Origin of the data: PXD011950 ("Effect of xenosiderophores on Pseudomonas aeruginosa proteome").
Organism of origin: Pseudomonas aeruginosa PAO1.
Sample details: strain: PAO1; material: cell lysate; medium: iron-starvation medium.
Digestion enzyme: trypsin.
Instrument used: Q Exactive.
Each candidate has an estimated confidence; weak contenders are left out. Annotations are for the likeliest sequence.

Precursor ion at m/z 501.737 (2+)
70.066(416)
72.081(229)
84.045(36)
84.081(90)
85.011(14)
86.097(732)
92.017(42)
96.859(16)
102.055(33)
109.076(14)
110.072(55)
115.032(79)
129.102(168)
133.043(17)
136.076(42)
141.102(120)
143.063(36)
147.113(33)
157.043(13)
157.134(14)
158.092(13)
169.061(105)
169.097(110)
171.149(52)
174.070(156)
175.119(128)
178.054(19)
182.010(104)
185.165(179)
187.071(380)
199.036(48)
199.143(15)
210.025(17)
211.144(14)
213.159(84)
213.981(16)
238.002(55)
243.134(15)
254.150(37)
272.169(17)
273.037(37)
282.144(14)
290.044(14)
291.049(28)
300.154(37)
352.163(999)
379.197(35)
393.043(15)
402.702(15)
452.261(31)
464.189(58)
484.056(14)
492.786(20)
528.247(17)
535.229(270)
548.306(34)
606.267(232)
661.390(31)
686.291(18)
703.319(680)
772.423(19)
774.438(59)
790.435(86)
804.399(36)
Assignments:
ion	m/z
imm(P)	70.066
imm(E-H2O)	84.045
imm(L/I)	86.097
a1	102.055
imm(C(cam))	133.043
int. PA-CO	141.102
y1-NH3	158.092
b2-H2O	169.061
int. PA	169.097
y1	175.119
b2	187.071
int. LP	211.144
b3-H2O	282.144
b3	300.154
y6 2+	352.163
b4-H2O	379.197
y3	464.189
y4	535.229
y5	606.267
y6-NH3	686.291
y6	703.319
Interpretation: EGLPAAC[Carbamidomethyl]ER, probability 99%
PTMs: carbamidomethylation on C7; Chemical formula: C40H67N13O15S; Monoisotopic mass: 1001.4600 Da; Matched intensity: 68%; Bond coverage: 6 of 8; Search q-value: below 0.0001; Protein: Probable oxidoreductase (PA0804, Q9I5D4); Location: 87-95